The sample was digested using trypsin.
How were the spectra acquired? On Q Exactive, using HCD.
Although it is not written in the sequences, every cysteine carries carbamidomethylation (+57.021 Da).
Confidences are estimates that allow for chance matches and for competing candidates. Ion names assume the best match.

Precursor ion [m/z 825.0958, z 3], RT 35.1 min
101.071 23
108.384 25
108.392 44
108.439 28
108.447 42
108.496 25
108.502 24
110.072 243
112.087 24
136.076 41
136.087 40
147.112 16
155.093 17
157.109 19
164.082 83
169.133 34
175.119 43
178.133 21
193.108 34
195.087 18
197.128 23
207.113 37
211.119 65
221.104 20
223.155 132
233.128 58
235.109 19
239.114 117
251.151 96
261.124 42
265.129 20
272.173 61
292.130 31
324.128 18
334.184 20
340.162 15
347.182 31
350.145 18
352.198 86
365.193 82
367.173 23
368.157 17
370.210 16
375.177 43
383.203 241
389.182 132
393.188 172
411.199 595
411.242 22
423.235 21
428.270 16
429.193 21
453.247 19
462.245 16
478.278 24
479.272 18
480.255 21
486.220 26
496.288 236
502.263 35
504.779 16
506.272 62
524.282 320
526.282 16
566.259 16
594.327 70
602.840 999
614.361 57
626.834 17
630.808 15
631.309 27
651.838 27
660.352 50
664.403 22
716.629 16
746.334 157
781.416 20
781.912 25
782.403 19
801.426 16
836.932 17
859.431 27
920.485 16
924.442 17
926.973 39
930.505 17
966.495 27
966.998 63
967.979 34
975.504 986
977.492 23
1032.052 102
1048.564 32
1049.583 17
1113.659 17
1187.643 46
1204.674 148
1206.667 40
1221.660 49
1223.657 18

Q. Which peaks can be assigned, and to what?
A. 101.071 -> immonium Q; 110.072 -> immonium H; 112.087 -> immonium R-NH3; 136.076 -> immonium Y; 157.109 -> y1-H2O; 169.133 -> internal PV-CO; 175.119 -> y1; 197.128 -> internal PV; 211.119 -> internal TH-CO; 221.104 -> internal TH-H2O; 223.155 -> internal HI-CO; 233.128 -> internal PY-CO; 239.114 -> internal TH; 251.151 -> internal HI; 261.124 -> internal PY; 272.173 -> y2; 292.130 -> internal YQ; 340.162 -> internal TTH; 352.198 -> internal THI; 383.203 -> a4; 389.182 -> internal PYQ; 393.188 -> b4-H2O; 411.199 -> b4; 411.242 -> y3-NH3; 428.270 -> y3; 453.247 -> internal TTHI; 486.220 -> internal QLED; 496.288 -> a5; 502.263 -> internal IPYQ; 504.779 -> y8^2; 506.272 -> b5-H2O; 524.282 -> b5; 594.327 -> y10-NH3^2; 602.840 -> y10^2; 631.309 -> internal PYQLE; 651.838 -> y11-NH3^2; 660.352 -> y11^2; 664.403 -> y5; 746.334 -> internal PYQLED; 781.416 -> y13^2; 781.912 -> y13^2 iso1; 836.932 -> y14-NH3^2; 920.485 -> y7-NH3; 926.973 -> y15^2; 966.495 -> y16-H2O^2; 966.998 -> y16-NH3^2; 975.504 -> y16^2; 1032.052 -> y17^2; 1187.643 -> y10-NH3; 1204.674 -> y10

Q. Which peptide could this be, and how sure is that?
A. {"ATTHIPYQLEDPVACLHVRPR": "99%"}

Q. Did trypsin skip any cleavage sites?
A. No missed sites.